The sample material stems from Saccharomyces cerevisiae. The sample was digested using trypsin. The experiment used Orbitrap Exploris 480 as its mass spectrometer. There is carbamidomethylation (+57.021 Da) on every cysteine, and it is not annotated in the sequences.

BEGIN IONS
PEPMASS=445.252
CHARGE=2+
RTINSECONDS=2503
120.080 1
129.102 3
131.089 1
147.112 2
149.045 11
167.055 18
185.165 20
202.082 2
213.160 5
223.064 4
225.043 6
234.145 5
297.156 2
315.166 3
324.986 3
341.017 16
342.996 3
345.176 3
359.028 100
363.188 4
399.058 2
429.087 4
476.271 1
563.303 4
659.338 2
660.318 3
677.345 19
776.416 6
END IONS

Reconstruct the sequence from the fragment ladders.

Given a precursor m/z of 445.252 and a charge of 2+, the neutral mass equals 888.489 Da.

With water plus a proton (19.018) as the starting point, the y ladder from the C-terminus reads:
y1 147.112: +128.094 = K
y2 234.145: +87.033 = S
y3 363.188: +129.043 = E
y4 476.271: +113.083 = L/I
y5 563.303: +87.032 = S
y6 677.345: +114.042 = N
y7 776.416: +99.071 = V
From the end of the y ladder to the whole peptide (MH+): 113.08 = L/I

Matched to LVNSIESK, 888.492 Da calc. Note that the steps do not separate L from I.

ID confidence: 0.99
Peak assignments: 129.102 y1-H2O | 147.112 y1 | 185.165 a2 | 213.160 b2 | 234.145 y2 | 297.156 internal NSI-H2O | 315.166 internal NSI | 345.176 y3-H2O | 363.188 y3 | 476.271 y4 | 563.303 y5 | 659.338 y6-H2O | 660.318 y6-NH3 | 677.345 y6 | 776.416 y7